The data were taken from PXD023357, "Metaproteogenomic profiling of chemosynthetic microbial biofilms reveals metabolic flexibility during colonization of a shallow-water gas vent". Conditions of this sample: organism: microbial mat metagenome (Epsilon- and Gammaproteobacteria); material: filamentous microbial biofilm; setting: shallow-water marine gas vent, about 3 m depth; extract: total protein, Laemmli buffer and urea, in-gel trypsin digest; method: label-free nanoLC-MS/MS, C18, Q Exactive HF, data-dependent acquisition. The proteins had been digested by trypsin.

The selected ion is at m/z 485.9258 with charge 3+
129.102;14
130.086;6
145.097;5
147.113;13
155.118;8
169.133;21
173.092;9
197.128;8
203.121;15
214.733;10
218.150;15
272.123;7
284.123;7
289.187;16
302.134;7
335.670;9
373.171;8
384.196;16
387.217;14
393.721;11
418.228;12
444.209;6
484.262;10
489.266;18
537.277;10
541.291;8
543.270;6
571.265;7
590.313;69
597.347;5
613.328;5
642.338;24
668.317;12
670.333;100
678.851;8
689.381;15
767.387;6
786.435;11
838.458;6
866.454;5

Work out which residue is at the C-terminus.
The residue is lysine (K).

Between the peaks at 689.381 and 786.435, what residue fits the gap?
The observed gap, 97.054, agrees with the residue mass of proline (P), 97.053.

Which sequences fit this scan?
{"VMRPGEPVTAEAAK": "high, 99%"}

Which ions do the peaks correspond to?
147.113 (y1), 218.150 (y2), 289.187 (y3), 145.097 (y3++), 418.228 (y4), 489.266 (y5), 590.313 (y6), 689.381 (y7), 786.435 (y8), 393.721 (y8++), 613.328 (y12++), 678.851 (y13++), 387.217 (b3), 541.291 (b5), 670.333 (b6), 335.670 (b6++), 767.387 (b7), 384.196 (b7++), 866.454 (b8), 129.102 (y1-H2O), 130.086 (y1-NH3), 203.121 (a2), 642.338 (a6), 838.458 (a8), 169.133 (PV-CO internal), 173.092 (TA internal), 197.128 (PV internal), 272.123 (AEA internal), 284.123 (PGE internal), 302.134 (TAE internal), 373.171 (TAEA internal)

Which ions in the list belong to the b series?
b3, b5, b6, b7 and b8.

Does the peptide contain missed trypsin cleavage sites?
No site was missed.